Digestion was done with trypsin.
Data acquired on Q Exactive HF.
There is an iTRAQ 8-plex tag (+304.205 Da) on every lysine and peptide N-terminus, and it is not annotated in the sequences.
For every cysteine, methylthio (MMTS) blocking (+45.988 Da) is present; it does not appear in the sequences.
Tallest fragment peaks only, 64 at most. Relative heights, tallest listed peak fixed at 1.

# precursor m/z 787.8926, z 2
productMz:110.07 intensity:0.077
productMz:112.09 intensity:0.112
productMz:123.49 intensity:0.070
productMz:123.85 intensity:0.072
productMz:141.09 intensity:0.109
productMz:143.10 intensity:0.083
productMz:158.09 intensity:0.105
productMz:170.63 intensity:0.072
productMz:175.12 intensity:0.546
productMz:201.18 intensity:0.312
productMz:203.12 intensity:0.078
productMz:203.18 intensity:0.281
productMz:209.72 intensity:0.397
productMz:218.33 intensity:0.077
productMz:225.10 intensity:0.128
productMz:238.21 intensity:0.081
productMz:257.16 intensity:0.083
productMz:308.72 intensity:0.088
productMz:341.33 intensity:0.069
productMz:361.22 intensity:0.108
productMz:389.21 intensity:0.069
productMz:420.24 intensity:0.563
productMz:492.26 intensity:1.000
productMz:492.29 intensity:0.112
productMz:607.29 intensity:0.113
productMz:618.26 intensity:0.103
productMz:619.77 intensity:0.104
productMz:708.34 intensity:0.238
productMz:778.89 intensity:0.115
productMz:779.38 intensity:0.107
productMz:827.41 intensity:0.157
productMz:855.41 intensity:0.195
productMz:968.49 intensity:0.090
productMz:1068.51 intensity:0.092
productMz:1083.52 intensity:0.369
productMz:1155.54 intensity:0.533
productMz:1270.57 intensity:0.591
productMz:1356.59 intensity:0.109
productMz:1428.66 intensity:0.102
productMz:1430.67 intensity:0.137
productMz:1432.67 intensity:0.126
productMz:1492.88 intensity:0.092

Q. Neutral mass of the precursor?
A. The calculation (m/z − 1.00728) × 2 returns 1573.771 Da.

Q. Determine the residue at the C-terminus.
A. The residue is arginine (R).

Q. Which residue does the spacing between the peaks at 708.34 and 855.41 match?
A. The observed gap, 147.07, agrees with the residue mass of phenylalanine (F), 147.07.

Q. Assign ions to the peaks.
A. y1 (175.12), y3 (361.22), y4 (492.26), y5 (607.29), y9 (1068.51), y10 (1155.54), b1 (420.24), b4 (708.34), b5 (855.41), b6 (968.49), b7 (1083.52), y1-NH3 (158.09), y2-NH3 (257.16), a5 (827.41), prec-H2O²⁺ (778.89), prec-NH3²⁺ (779.38), immonium R-NH3 (112.09)

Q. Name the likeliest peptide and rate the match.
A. DSSNFIDMSVR (confidence 0.99)

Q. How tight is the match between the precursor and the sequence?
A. The calculated m/z comes out at 787.8929, for an error of -0.4 ppm.

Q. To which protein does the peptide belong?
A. ATP synthase delta chain, chloroplastic (LOC123145464, A0A3B6QKZ9), residues 221 to 231; the same sequence is also encoded elsewhere (other genes: 2).